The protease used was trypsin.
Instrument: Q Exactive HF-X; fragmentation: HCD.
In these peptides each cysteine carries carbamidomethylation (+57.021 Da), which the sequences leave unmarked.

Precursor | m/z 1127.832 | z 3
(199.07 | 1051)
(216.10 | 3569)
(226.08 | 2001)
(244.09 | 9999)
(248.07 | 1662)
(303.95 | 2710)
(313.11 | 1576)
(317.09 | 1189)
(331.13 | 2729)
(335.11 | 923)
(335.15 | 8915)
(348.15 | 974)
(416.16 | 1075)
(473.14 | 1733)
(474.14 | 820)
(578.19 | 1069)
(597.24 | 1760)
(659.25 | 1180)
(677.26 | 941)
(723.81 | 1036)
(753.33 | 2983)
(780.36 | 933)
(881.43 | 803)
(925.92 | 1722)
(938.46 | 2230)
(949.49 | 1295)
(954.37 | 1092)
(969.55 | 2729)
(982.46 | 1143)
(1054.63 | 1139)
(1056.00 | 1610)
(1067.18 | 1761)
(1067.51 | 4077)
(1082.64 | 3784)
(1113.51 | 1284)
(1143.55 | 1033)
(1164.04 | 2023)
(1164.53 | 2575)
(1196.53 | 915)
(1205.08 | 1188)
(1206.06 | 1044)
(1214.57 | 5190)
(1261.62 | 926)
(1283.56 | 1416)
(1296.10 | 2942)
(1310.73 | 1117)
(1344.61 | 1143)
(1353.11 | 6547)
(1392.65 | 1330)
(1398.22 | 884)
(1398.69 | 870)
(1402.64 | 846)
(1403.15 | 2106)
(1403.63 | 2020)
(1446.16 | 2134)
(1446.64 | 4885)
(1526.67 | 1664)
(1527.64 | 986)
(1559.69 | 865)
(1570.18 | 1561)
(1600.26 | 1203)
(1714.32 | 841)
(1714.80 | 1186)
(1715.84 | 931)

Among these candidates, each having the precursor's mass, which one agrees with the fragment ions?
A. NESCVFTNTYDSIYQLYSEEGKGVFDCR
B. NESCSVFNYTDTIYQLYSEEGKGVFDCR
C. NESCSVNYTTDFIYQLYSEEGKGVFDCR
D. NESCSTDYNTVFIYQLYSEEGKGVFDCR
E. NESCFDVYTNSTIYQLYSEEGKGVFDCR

Chosen: C (NESCSVNYTTDFIYQLYSEEGKGVFDCR).

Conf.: 0.99
Fragment assignments: 244.09 b2, 335.15 y2, 1353.11 y22^2+, 1214.57 y20^2+, 1446.64 y12, 1067.51 y9, 216.10 a2, 753.33 y6, 1296.10 y21^2+, 331.13 b3, 938.46 y8, 1446.16 y24^2+, 1403.15 y23^2+ 13C, 1164.04 y19^2+, 226.08 b2-H2O, 597.24 y4, 473.14 b4-H2O, 925.92 y15^2+, 248.07 int(SC), 1056.00 y17^2+, 313.11 b3-H2O, 1283.56 y11, 1113.51 y18^2+, 659.25 b6-H2O, 982.46 y16^2+, 1344.61 y22-NH3^2+, 954.37 b8, 578.19 b5, 1206.06 y20-NH3^2+, 723.81 y12^2+, 677.26 b6, 780.36 y13^2+, 1196.53 y10, 1559.69 y13, 1402.64 y23^2+, 474.14 b4-NH3, 881.43 y7